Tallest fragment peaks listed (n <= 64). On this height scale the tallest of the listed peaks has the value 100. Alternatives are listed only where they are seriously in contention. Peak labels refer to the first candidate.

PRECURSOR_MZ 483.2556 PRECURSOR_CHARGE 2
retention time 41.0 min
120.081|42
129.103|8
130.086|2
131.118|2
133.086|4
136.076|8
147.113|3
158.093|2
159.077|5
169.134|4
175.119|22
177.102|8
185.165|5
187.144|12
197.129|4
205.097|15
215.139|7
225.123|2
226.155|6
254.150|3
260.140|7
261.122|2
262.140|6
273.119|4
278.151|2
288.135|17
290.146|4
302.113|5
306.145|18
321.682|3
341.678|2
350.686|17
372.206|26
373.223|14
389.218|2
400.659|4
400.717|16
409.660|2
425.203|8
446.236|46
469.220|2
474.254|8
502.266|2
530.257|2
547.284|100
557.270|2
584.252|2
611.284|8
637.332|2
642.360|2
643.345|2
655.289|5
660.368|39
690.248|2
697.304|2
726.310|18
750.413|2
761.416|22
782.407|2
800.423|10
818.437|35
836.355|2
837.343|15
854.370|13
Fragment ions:
mz,ion
120.081,Imm-F
158.093,y1-NH3
159.077,GT internal
175.119,y1
177.102,a2
187.144,TL-CO internal
197.129,TL-H2O internal
205.097,b2
215.139,TL internal
273.119,y2-NH3
278.151,a3
288.135,b3-H2O
290.146,y2
306.145,b3
321.682,y6-H2O²⁺
372.206,y7-H2O²⁺
389.218,y3
400.717,y8-H2O²⁺
446.236,y4
474.254,parent-H2O²⁺
502.266,b5-H2O
530.257,y5-NH3
547.284,y5
642.360,y6-H2O
643.345,y6-NH3
660.368,y6
761.416,y7
800.423,y8-H2O
818.437,y8
Potential peptides:
* FGTLTGVDR, 99%
Modifications: none
Molecular formula: C42H68N12O14
Explained intensity: 71%
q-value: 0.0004
Measured neutral mass: 964.497 Da
Order taken from the database: none

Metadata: Digestion was done with trypsin. Spectra were acquired by HCD fragmentation; the instrument was Q Exactive.